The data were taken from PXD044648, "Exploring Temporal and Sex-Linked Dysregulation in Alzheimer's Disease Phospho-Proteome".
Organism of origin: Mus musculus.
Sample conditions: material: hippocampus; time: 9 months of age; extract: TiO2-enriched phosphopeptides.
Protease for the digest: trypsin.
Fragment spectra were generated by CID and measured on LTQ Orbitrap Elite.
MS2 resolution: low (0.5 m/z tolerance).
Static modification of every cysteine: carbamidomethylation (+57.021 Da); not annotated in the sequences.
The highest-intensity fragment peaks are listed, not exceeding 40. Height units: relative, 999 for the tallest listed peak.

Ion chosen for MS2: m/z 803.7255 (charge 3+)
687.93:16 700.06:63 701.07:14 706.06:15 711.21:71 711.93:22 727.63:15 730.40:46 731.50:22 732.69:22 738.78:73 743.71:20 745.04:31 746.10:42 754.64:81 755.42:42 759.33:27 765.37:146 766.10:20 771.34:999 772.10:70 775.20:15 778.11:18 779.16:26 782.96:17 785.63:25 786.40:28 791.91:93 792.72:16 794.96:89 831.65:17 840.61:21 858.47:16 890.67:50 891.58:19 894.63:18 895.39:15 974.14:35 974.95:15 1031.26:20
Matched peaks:
730.40 y7
700.06 y13^2
890.67 y16^2
974.14 y17^2
771.34 parent-H3PO4^3
731.50 y7+i
Putative IDs:
  T[Phospho]PALS[Phospho]PQRPLTTQQPQSGTLK | 0.75
Precursor neutral mass: 2408.155 Da